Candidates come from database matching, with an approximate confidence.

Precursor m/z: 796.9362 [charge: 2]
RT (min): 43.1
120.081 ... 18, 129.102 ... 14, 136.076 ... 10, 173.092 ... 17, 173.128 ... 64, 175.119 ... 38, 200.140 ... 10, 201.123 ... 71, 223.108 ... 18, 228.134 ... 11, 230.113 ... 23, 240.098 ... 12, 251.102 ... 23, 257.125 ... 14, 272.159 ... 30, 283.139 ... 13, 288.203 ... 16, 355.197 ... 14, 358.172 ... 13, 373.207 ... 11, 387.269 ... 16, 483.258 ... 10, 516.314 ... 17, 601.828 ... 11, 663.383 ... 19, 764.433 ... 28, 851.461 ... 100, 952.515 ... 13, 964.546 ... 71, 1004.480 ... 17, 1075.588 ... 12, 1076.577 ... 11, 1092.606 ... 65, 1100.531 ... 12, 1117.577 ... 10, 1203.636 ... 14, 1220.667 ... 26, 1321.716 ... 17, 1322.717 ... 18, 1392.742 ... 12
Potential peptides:
1) SLATQQLSTFEVLR (confidence 99%)
Molecular formula: C70H117N19O23
Error: +0.5 ppm
Observed mass: 1591.858 Da
Matched peaks:
y1 +R: 175.119
y2 +L: 288.203
y3 +V: 387.269
y4 +E: 516.314
y5 +F: 663.383
y6 +T: 764.433
y7 +S: 851.461
y8 +L: 964.546
y9 +Q: 1092.606
y10 +Q: 1220.667
y11 +T: 1321.716
y12 +A: 1392.742
b2 +SL: 201.123
b3 +A: 272.159
b4 +T: 373.207
y9-NH3: 1075.588
y10-NH3: 1203.636
y10-H2O^2: 601.828
b4-H2O: 355.197
b5-H2O: 483.258
a2: 173.128
int AT: 173.092
int TQ: 230.113
int QQ: 257.125
int TQQ: 358.172
immonium F: 120.081
y11 13C: 1322.717

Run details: The analysed material came from Salmonella enterica subsp. enterica serovar Cerro. The peptides come from proteins digested with trypsin. Data acquired on Q Exactive.